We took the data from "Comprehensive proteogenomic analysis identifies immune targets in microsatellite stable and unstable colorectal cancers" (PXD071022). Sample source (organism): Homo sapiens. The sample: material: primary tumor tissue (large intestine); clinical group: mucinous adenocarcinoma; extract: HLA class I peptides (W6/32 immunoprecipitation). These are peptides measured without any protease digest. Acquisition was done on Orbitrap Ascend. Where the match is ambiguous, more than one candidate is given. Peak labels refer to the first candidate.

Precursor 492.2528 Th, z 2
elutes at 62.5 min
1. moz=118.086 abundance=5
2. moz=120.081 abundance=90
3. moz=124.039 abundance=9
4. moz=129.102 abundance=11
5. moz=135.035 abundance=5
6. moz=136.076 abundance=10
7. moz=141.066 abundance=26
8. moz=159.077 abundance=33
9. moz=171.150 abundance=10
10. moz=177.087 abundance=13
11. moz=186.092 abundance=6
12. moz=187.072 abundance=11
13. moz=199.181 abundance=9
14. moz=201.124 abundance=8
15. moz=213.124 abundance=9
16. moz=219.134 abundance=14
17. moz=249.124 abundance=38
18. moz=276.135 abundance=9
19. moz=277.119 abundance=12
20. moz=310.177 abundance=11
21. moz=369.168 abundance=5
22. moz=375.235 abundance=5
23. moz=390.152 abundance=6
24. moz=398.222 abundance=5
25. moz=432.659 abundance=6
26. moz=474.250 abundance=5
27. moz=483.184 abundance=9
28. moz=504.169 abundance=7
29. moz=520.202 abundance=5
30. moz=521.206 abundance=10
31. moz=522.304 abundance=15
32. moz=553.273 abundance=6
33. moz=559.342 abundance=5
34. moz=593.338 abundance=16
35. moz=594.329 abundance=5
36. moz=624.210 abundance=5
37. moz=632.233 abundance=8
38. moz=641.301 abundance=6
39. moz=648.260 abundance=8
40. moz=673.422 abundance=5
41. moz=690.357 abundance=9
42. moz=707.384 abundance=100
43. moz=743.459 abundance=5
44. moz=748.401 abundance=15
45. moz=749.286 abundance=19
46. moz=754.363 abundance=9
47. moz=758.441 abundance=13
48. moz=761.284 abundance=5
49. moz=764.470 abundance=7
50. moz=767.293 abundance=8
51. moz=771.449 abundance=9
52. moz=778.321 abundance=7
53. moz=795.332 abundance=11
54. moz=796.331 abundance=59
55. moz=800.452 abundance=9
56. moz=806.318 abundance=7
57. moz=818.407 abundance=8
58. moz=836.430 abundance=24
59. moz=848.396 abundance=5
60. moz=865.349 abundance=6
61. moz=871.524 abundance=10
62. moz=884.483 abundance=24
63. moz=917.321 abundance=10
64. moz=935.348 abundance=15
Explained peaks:
m/z 118.086: y1 +V
m/z 219.134: y2 +T
m/z 375.235: y3 +R
m/z 522.304: y4 +F
m/z 593.338: y5 +A
m/z 707.384: y6 +N
m/z 836.430: y7 +E
m/z 277.119: b2 +FE
m/z 201.124: y2-H2O
m/z 690.357: y6-NH3
m/z 249.124: a2
m/z 120.081: imm(F)
Plausible peptides:
- FENAFRTV (very strong, 99%)
Modified residues: none
Molecular formula: C45H66N12O13
Mass error: +3.9 ppm
Intensity explained: 38%
Bonds covered: 7 of 7
From protein: Fidgetin-like protein 1 (FIGNL1, Q6PIW4)
Location: 644-651
Measured neutral mass: 982.491 Da